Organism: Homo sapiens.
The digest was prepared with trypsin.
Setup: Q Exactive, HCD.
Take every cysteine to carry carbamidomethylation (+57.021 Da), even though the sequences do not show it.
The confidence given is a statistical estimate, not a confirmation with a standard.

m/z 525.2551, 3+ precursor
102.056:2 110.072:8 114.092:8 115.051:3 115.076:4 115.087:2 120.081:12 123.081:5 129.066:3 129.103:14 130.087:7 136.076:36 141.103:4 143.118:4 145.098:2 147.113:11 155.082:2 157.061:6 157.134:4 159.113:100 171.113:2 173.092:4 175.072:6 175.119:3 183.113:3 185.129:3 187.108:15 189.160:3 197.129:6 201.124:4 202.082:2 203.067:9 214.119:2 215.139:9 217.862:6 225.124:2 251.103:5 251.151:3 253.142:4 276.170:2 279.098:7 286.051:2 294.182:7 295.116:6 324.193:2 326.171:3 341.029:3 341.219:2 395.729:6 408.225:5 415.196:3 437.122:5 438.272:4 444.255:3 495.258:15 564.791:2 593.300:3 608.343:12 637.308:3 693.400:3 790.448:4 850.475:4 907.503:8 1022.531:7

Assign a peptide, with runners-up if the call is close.
1. SVSDYDGK[+114.0429]LSNFK - secure, 99%

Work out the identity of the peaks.
immonium F	120.081
y1-H2O	129.103
y1-NH3	130.087
immonium Y	136.076
y1	147.113
a2	159.113
internal SD-CO	175.072
internal LS-H2O	183.113
b2	187.108
internal LS	201.124
internal SN	202.082
internal SD	203.067
internal DY-CO	251.103
y2-H2O	276.170
internal DY	279.098
y2	294.182
y3	408.225
internal DGK[+114.0429]	415.196
y4	495.258
y9++	593.300
y5	608.343
y6	850.475
y7	907.503
y8	1022.531